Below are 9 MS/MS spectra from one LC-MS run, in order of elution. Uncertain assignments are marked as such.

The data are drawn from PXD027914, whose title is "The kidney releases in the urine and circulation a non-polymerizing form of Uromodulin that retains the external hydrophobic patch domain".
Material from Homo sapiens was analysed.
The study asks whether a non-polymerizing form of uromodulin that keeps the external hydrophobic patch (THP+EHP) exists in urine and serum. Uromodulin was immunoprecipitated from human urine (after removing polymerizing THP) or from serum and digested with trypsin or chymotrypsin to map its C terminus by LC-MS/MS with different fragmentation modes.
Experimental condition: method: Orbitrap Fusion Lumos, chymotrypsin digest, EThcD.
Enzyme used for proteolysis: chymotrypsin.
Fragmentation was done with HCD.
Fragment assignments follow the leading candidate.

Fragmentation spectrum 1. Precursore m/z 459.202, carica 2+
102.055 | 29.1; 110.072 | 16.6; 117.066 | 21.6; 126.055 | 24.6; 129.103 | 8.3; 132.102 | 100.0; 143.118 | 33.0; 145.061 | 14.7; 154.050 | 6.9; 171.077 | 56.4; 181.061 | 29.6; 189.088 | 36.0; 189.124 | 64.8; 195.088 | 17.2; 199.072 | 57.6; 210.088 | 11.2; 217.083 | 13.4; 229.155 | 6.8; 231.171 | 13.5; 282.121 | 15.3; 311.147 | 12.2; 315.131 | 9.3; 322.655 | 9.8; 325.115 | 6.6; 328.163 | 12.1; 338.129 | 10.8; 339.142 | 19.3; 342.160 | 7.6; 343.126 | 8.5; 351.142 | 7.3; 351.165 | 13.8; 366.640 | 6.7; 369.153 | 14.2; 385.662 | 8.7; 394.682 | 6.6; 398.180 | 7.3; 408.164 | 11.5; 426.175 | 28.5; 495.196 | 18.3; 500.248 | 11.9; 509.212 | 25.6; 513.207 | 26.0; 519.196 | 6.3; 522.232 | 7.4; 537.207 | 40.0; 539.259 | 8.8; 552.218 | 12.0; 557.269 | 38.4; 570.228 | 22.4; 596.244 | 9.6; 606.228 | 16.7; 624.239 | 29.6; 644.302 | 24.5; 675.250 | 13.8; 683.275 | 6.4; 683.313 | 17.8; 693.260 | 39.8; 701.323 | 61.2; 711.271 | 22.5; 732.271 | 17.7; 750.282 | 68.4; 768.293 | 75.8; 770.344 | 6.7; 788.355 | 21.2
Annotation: 132.102 y1 +L, 189.124 y2 +G, 500.248 y5 +HSS, 557.269 y6 +G, 644.302 y7 +S, 322.655 y7^2, 701.323 y8 +G, 351.165 y8^2, 788.355 y9 +S, 394.682 y9^2, 217.083 b2 +ES, 539.259 y6-H2O, 683.313 y8-H2O, 342.160 y8-H2O^2, 770.344 y9-H2O, 199.072 b2-H2O, 343.126 b4-H2O, 537.207 b6-H2O, 624.239 b7-H2O, 711.271 b8-H2O, 768.293 b9-H2O, 102.055 a1, 189.088 a2, 117.066 int. SG-CO, 145.061 int. SG, 195.088 int. GH, 282.121 int. SGH, 339.142 int. GSGH, 369.153 int. SGHS, 110.072 imm H
Interpretation: ESGSGHSSGL (confidence 0.99)
From protein: Hornerin (HRNR, Q86YZ3)

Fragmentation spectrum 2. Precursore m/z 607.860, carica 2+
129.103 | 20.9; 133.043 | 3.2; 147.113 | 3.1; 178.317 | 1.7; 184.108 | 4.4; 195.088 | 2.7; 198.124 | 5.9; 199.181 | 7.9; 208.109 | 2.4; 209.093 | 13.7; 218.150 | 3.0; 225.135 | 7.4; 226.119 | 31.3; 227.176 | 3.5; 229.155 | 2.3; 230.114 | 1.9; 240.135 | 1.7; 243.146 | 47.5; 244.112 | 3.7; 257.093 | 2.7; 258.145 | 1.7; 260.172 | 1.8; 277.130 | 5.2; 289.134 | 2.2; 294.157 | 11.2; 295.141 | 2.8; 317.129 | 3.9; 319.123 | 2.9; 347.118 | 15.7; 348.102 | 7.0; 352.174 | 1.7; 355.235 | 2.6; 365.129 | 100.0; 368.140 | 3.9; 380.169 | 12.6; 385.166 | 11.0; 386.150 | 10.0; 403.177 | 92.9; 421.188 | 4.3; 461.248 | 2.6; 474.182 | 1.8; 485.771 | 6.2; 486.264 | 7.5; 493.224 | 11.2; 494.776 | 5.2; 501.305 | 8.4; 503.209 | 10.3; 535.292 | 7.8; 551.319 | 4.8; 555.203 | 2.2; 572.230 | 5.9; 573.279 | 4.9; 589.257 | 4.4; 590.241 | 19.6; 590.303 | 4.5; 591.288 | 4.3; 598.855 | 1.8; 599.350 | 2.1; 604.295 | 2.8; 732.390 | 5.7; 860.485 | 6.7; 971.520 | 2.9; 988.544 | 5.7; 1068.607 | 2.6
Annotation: 147.113 y1 +K, 218.150 y2 +A, 604.295 y6, 732.390 y7 +K, 860.485 y8 +K, 988.544 y9 +Q, 494.776 y9^2, 551.319 y10^2 +I, 227.176 b2 +LI, 355.235 b3 +Q, 1068.607 b10, 129.103 y1-H2O, 971.520 y9-NH3, 485.771 y9-H2O^2, 486.264 y9-NH3^2, 199.181 a2, 598.855 precursor-H2O^2, 599.350 precursor-NH3^2
Interpretation: LIQKKDEAAAK (confidence 0.90)
From protein: Solute carrier family 2, facilitated glucose transporter member 5 (SLC2A5, P22732)
Specificity: one end was not made by the enzyme

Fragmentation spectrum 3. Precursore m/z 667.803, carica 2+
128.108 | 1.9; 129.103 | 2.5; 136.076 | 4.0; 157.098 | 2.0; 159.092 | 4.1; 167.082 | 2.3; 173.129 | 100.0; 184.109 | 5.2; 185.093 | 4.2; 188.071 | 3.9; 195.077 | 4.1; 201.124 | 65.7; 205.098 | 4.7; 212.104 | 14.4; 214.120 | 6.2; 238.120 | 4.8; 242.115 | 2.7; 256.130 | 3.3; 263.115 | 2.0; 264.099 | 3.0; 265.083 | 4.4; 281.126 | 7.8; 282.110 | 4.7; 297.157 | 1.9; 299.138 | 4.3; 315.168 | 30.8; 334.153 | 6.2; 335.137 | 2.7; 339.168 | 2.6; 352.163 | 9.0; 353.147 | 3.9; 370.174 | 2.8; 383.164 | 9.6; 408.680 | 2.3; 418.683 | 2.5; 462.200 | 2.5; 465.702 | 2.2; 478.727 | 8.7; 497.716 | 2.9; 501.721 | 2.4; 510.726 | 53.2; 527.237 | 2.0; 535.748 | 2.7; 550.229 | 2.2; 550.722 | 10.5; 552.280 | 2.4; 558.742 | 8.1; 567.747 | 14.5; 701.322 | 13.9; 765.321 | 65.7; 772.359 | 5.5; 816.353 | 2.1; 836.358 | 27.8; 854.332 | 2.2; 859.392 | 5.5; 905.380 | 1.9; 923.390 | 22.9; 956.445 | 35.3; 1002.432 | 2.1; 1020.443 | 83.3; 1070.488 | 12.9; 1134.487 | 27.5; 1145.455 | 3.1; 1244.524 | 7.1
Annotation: 205.098 y1 +W, 765.321 y5, 383.164 y5^2, 836.358 y6 +A, 418.683 y6^2, 923.390 y7 +S, 462.200 y7^2, 1020.443 y8 +P, 510.726 y8^2, 1134.487 y9 +N, 567.747 y9^2, 201.124 b2 +TV, 315.168 b3 +N, 701.322 y5-CH4SO, 772.359 y6-CH4SO, 859.392 y7-CH4SO, 905.380 y7-H2O, 956.445 y8-CH4SO, 1002.432 y8-H2O, 478.727 y8-CH4SO^2, 501.721 y8-H2O^2, 1070.488 y9-CH4SO, 535.748 y9-CH4SO^2, 558.742 y9-H2O^2, 297.157 b3-H2O, 552.280 b6-H2O, 173.129 a2, 157.098 int. PS-CO, 167.082 int. PS-H2O, 184.109 int. NP-CO, 185.093 int. PS, 212.104 int. NP, 214.120 int. VN, 238.120 int. PSA-H2O, 256.130 int. PSA, 281.126 int. NPS-H2O, 299.138 int. NPS, 370.174 int. NPSA, 159.092 imm W
Interpretation: TVNPSAPRC[Carbamidomethyl]M[Oxidation]W (confidence 0.98)
From protein: Monocyte differentiation antigen CD14 (CD14, P08571)
Specificity: one end was not made by the enzyme

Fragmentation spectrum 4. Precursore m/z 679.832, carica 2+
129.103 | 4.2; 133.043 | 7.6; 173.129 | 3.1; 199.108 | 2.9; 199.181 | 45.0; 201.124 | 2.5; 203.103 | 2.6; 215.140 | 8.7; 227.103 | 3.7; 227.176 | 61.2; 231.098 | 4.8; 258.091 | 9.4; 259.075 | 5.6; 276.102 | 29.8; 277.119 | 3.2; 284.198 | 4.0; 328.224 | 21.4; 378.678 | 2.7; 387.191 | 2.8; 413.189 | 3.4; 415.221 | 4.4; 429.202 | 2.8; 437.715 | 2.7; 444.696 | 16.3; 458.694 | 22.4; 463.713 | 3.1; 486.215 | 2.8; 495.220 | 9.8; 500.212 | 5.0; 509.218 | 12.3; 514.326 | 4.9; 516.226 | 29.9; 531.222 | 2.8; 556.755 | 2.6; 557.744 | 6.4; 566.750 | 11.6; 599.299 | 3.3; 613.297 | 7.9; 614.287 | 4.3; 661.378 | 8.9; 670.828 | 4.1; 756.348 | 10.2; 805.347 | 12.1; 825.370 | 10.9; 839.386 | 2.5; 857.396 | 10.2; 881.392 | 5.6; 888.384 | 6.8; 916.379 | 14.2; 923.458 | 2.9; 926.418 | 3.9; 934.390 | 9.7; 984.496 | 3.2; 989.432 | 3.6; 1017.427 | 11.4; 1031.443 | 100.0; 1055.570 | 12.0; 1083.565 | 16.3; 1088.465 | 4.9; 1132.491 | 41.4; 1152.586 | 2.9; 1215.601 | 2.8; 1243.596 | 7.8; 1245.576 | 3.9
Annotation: 276.102 y2 +C[Carbamidomethyl]P, 805.347 y6, 934.390 y7 +E, 1031.443 y8 +P, 516.226 y8^2, 1132.491 y9 +T, 566.750 y9^2, 1245.576 y10 +L, 227.176 b2 +IL, 328.224 b3 +T, 984.496 b8, 1083.565 b9 +V, 1243.596 b10 +C[Carbamidomethyl], 258.091 y2-H2O, 916.379 y7-H2O, 458.694 y7-H2O^2, 557.744 y9-H2O^2, 614.287 y10-H2O^2, 613.297 b10-H2O^2, 199.181 a2, 1055.570 a9, 1215.601 a10, 670.828 precursor-H2O^2, 199.108 int. TP, 215.140 int. LT, 227.103 int. PE, 756.348 int. PENRC[Carbamidomethyl]V, 133.043 imm C(cam)
Interpretation: ILTPENRC[Carbamidomethyl]VC[Carbamidomethyl]P (confidence 0.99)
From protein: EGF-containing fibulin-like extracellular matrix protein 1 (EFEMP1, Q12805)
Specificity: one end was not made by the enzyme

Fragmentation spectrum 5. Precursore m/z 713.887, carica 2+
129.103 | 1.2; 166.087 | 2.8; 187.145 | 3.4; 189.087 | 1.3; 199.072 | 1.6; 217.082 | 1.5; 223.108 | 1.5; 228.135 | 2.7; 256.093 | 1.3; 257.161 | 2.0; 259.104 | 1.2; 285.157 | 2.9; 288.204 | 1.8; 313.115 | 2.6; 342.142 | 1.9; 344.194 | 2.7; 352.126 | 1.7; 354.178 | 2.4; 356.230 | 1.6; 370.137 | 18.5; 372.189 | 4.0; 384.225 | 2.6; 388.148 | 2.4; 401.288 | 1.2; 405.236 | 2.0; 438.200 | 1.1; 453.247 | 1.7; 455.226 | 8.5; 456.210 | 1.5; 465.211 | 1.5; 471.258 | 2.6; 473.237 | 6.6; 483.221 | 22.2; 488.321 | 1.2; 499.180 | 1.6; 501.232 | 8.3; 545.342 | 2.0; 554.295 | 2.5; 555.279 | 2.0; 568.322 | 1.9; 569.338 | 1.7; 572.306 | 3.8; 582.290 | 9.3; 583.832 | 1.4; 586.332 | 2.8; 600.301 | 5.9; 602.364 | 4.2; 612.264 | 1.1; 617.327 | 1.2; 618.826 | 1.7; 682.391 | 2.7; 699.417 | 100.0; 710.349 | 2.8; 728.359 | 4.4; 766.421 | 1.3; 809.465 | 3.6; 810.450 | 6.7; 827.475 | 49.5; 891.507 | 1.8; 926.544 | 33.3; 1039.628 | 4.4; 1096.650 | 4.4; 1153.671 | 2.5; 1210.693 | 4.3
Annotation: 288.204 y2 +RL, 401.288 y3 +L, 488.321 y4 +S, 545.342 y5 +G, 602.364 y6 +G, 699.417 y7 +P, 827.475 y8 +Q, 926.544 y9 +V, 1039.628 y10 +L, 1096.650 y11 +G, 1153.671 y12 +G, 1210.693 y13 +G, 217.082 b2 +ES, 388.148 b5 +GGG, 501.232 b6 +L, 600.301 b7 +V, 728.359 b8 +Q, 682.391 y7-NH3, 809.465 y8-H2O, 810.450 y8-NH3, 405.236 y8-H2O^2, 199.072 b2-H2O, 256.093 b3-H2O, 313.115 b4-H2O, 370.137 b5-H2O, 483.221 b6-H2O, 582.290 b7-H2O, 710.349 b8-H2O, 189.087 a2, 473.237 a6, 572.306 a7, 228.135 int. VQ, 259.104 int. SGGG, 285.157 int. GGGL, 568.322 int. PGGSLR
Interpretation: ESGGGLVQPGGSLRL (confidence 0.99)
Specificity: one end was not made by the enzyme

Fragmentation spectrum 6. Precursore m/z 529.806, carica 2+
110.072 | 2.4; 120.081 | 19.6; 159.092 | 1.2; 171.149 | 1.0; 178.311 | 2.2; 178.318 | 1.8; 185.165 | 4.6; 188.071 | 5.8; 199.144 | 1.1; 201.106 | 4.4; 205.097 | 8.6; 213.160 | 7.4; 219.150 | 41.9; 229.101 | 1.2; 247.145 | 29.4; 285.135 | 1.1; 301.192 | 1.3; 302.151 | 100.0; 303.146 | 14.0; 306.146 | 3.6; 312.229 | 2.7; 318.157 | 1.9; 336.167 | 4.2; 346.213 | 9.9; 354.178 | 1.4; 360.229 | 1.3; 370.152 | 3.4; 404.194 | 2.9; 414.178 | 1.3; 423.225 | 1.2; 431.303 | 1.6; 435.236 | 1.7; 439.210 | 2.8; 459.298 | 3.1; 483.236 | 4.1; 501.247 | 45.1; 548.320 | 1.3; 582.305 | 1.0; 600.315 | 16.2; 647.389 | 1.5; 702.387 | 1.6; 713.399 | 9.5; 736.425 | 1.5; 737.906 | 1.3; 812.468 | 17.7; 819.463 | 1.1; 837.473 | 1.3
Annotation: 303.146 y2 +HF, 404.194 y3 +T, 501.247 y4 +P, 600.315 y5 +V, 713.399 y6 +L, 812.468 y7 +V, 247.145 b2 +FV, 346.213 b3 +V, 459.298 b4 +L, 285.135 y2-H2O, 483.236 y4-H2O, 582.305 y5-H2O, 219.150 a2, 431.303 a4, 171.149 int. VV-CO, 185.165 int. VL-CO, 199.144 int. VV, 213.160 int. VL, 312.229 int. VVL, 318.157 int. PTH-H2O, 336.167 int. PTH, 435.236 int. VPTH, 110.072 imm H, 120.081 imm F
Interpretation: FVVLVPTHF (confidence 0.99)
From protein: Alpha-2-antiplasmin (SERPINF2, P08697)
Specificity: one end was not made by the enzyme

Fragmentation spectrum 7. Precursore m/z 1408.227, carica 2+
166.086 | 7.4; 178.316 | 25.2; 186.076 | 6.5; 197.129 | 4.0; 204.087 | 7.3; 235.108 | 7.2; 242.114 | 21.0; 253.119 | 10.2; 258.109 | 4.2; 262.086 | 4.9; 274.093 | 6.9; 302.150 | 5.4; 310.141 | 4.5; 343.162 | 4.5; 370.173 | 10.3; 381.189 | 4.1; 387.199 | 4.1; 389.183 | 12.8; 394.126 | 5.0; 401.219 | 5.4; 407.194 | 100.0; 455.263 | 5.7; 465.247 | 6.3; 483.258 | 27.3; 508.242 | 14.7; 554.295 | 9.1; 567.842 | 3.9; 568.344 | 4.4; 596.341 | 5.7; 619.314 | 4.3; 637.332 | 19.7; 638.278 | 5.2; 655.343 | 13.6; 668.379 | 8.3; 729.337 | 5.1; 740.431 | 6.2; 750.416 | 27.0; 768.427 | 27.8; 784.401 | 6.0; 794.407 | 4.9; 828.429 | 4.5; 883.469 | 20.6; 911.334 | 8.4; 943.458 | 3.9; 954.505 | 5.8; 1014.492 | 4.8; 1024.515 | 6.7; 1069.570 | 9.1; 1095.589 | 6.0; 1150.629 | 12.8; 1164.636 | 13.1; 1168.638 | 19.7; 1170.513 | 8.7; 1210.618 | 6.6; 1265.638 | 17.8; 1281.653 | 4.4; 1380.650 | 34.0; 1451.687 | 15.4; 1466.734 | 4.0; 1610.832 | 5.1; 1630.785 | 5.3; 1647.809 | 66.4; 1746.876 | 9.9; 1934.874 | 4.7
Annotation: 794.407 y7, 1170.513 y10 +C[Carbamidomethyl]TD, 1380.650 y12 +PI, 1451.687 y13 +A, 1647.809 y15 +PV, 1746.876 y16 +V, 1024.515 y19^2 +PGF, 1265.638 y24^2, 655.343 b7, 768.427 b8 +L, 1069.570 b11 +PGF, 1168.638 b12 +V, 1630.785 y15-NH3, 197.129 b2-H2O, 637.332 b7-H2O, 750.416 b8-H2O, 1150.629 b12-H2O, 740.431 a8, 242.114 int. PGS, 258.109 int. N[Deamidated]AA, 302.150 int. PGF, 370.173 int. PGSQ, 401.219 int. PGFV, 483.258 int. PGSQL
Interpretation: LTAPGSQLPGFVPVAPIC[Carbamidomethyl]TDKIN[Deamidated]AANY (confidence 0.45) or LTAPGSQLPGFVPVAPIC[Carbamidomethyl]TDKINAAN[Deamidated]Y (confidence 0.40)
From protein: Putative protein-lysine deacylase ABHD14B (ABHD14B, Q96IU4)

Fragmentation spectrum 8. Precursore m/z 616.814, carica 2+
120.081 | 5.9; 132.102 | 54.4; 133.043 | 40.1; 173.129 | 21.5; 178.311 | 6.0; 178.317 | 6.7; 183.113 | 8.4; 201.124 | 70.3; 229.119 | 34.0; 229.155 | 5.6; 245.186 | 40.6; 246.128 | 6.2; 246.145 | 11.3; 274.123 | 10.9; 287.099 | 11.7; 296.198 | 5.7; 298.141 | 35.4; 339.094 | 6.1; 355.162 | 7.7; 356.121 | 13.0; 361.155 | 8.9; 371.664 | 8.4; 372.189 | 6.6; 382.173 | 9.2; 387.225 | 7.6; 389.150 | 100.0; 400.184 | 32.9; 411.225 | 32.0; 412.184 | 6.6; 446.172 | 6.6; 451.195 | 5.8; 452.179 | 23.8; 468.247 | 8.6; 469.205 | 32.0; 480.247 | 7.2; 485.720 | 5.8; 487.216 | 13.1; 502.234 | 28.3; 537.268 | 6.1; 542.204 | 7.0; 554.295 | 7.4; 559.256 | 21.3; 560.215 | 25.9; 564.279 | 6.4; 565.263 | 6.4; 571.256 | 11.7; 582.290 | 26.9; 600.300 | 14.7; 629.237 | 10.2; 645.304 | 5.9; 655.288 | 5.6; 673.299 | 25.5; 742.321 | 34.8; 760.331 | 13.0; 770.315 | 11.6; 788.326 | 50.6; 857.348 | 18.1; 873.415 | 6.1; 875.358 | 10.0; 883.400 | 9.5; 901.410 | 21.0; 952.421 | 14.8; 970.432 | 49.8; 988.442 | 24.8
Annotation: 132.102 y1 +L, 245.186 y2 +I, 229.119 b2 +DL, 389.150 b3 +C[Carbamidomethyl], 502.234 b4 +L, 559.256 b5 +G, 673.299 b7 +GG, 788.326 b8 +N[Deamidated], 901.410 b9 +L, 988.442 b10 +S, 655.288 b7-H2O, 770.315 b8-H2O, 883.400 b9-H2O, 970.432 b10-H2O, 201.124 a2, 361.155 a3, 645.304 a7, 760.331 a8, 873.415 a9, 246.128 int. LC[Carbamidomethyl]-CO, 274.123 int. LC[Carbamidomethyl], 287.099 int. GGGN[Deamidated], 133.043 imm C(cam)
Interpretation: DLC[Carbamidomethyl]LGGGN[Deamidated]LSIL (confidence 0.99)
From protein: IgGFc-binding protein (FCGBP, Q9Y6R7)

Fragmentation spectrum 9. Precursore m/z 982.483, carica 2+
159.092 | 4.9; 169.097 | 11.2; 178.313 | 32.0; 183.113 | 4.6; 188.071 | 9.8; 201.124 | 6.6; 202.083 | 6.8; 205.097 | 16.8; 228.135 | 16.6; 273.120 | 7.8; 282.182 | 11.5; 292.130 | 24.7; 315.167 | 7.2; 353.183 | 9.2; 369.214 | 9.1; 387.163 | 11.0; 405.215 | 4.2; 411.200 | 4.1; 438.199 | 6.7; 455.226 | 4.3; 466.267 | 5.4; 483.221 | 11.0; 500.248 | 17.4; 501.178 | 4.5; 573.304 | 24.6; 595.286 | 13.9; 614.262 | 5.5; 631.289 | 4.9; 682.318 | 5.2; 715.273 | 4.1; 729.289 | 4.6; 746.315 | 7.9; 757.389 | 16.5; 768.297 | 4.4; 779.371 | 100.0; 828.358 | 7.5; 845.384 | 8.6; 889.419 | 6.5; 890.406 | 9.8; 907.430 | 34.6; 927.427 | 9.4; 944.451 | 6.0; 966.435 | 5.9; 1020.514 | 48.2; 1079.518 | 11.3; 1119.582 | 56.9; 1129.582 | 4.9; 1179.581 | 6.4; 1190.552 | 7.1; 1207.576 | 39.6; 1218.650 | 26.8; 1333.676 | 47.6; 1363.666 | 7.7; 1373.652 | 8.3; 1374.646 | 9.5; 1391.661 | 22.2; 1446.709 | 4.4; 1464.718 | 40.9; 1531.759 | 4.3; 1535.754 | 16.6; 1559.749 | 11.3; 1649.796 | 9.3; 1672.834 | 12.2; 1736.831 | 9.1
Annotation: nothing assigned
Interpretation: no reliable match